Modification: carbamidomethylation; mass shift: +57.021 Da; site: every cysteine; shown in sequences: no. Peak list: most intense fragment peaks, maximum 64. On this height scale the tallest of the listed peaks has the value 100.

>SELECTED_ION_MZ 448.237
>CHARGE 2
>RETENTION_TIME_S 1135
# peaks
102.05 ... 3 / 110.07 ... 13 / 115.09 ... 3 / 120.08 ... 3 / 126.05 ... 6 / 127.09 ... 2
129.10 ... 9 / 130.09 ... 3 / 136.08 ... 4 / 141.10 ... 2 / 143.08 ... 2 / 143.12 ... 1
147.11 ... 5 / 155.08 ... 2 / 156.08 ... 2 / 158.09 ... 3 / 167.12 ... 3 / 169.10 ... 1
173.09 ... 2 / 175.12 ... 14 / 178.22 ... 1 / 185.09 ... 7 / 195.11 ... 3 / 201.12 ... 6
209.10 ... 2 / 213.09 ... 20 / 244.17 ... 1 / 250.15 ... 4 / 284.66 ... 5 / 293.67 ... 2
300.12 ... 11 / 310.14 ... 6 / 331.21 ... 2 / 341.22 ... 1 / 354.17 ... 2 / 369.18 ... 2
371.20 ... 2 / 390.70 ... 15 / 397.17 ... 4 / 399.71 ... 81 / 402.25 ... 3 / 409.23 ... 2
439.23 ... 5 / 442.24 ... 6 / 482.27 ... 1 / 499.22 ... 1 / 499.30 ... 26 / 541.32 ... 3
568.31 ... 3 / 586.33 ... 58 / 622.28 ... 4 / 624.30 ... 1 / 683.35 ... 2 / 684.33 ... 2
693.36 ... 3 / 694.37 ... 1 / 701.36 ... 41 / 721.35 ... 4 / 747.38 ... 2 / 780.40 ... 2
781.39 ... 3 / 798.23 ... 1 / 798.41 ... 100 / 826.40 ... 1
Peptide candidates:
1) PPDSPAGVR (99%)
Modified residues: none
Bond coverage: 8 of 8
Stretches of unproven order: none
Fragment matches:
- 175.12: y1
- 331.21: y3
- 402.25: y4
- 499.30: y5
- 250.15: y5++
- 586.33: y6
- 293.67: y6++
- 701.36: y7
- 798.41: y8
- 399.71: y8++
- 195.11: b2
- 310.14: b3
- 397.17: b4
- 622.28: b7
- 721.35: b8
- 158.09: y1-NH3
- 482.27: y5-NH3
- 568.31: y6-H2O
- 284.66: y6-H2O++
- 683.35: y7-H2O
- 684.33: y7-NH3
- 780.40: y8-H2O
- 781.39: y8-NH3
- 390.70: y8-H2O++
- 167.12: a2
- 369.18: a4
- 693.36: a8
- 439.23: precursor-H2O++
- 141.10: int(PA-CO)
- 169.10: int(PA)
- 185.09: int(SP)
- 213.09: int(PD)
- 300.12: int(PDS)

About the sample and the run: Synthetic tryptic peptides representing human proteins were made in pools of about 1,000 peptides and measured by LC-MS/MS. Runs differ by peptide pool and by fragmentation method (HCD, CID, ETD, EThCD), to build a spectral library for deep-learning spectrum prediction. Fragmentation was carried out by HCD, with Orbitrap Fusion ETD as the instrument. Sample: chemically synthesised peptides.